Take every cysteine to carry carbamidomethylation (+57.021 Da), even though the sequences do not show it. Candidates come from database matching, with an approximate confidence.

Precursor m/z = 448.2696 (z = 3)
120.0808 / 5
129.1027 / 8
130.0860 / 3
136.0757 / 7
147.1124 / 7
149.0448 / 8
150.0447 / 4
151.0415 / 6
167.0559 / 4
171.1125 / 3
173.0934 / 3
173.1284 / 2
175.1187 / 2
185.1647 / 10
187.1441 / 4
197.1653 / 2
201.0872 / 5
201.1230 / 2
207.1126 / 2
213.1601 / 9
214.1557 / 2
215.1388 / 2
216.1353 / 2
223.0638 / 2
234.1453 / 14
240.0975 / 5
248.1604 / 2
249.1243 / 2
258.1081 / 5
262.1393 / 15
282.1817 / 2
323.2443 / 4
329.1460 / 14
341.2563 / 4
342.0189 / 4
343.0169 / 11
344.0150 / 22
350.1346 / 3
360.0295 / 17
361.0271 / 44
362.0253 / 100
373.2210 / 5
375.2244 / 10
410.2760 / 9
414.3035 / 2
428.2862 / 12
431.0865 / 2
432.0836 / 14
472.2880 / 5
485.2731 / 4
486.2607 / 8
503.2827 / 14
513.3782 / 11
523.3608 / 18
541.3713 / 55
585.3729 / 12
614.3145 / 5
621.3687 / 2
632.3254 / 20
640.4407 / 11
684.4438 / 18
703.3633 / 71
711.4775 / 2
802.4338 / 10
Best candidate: KLVSIVAEQLDK
ID confidence: confident, 99%
Other possibilities: none
Modifications: none | Theoretical neutral mass: 1341.7868 Da | Share of listed intensity explained: 52% | Bonds covered: 9 of 11 | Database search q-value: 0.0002 | From protein: protein O-GlcNAc transferase (LOC113498372, A0A7E5W1N0) | Precursor neutral mass: 1341.787 Da
Fragment ions: {"129.1027": "y1-H2O", "130.0860": "y1-NH3", "147.1124": "y1", "171.1125": "int(VA)", "173.0934": "int(AE-CO)", "173.1284": "int(SI-CO)", "185.1647": "int(LV-CO)", "201.0872": "int(AE)", "201.1230": "int(SI)", "213.1601": "int(LV)", "240.0975": "int(EQ-H2O)", "258.1081": "int(EQ)", "262.1393": "y2", "323.2443": "b3-H2O", "329.1460": "int(AEQ)", "341.2563": "b3", "375.2244": "y3", "410.2760": "b4-H2O", "428.2862": "b4", "485.2731": "y4-H2O", "486.2607": "y4-NH3", "503.2827": "y4", "513.3782": "a5", "523.3608": "b5-H2O", "541.3713": "b5", "614.3145": "y5-H2O", "632.3254": "y5", "640.4407": "b6", "703.3633": "y6", "711.4775": "b7", "802.4338": "y7"}

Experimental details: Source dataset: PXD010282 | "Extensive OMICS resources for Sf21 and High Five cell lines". Organisms in this study: Spodoptera frugiperda and Trichoplusia ni. Recorded for this sample: strain: High Five; material: cells; extract: tryptic peptides, high pH reversed-phase prefractionated; method: MaxQuant Andromeda peak list, HCD FTMS. Protein cleavage by trypsin. The peak lists were processed by MaxQuant, which moves fragments of known charge to their 1+ m/z.